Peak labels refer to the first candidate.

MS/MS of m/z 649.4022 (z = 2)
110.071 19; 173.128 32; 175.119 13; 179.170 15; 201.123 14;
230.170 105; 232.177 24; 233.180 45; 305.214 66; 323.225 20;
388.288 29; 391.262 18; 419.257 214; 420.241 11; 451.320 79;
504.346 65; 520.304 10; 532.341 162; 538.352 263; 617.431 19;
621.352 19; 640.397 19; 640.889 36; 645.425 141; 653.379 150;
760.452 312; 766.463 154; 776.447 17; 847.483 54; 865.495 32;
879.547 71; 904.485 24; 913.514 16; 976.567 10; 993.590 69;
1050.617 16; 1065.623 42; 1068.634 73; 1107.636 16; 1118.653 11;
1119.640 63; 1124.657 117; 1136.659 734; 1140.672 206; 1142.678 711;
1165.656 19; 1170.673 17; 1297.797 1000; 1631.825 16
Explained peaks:
305.214	cleaved tag
391.262	a2
419.257	b2
451.320	y1
504.346	a3
532.341	b3
538.352	y2
617.431	a4
640.397	parent-18(2+)
640.889	parent-17(2+)
645.425	b4
653.379	y3
760.452	b5
766.463	y4
847.483	b6
879.547	y5
1297.797	parent
First choice: (tmtpro)-GGLIDSK(tmtpro)
Estimated probability: 98%
Other contenders: nothing close
Modifications: a TMTpro tag on the N-terminus and a TMTpro tag on K7
Molecular formula: C45[13C]14H102N10[15N]4O17
Precursor mass error: +0.0 ppm
Bonds covered: 5 of 6
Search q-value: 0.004
Residues the ladder does not order: G1-G2

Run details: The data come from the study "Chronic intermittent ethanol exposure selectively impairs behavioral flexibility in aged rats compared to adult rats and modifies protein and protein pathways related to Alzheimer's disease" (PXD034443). Sample species: Rattus norvegicus. The sample: material: hippocampus; time: young adult (8 weeks old at start); tmt mix: ethanol gavage and water gavage rats; fraction: 8. The digesting enzyme was trypsin. Recorded on Q Exactive HF.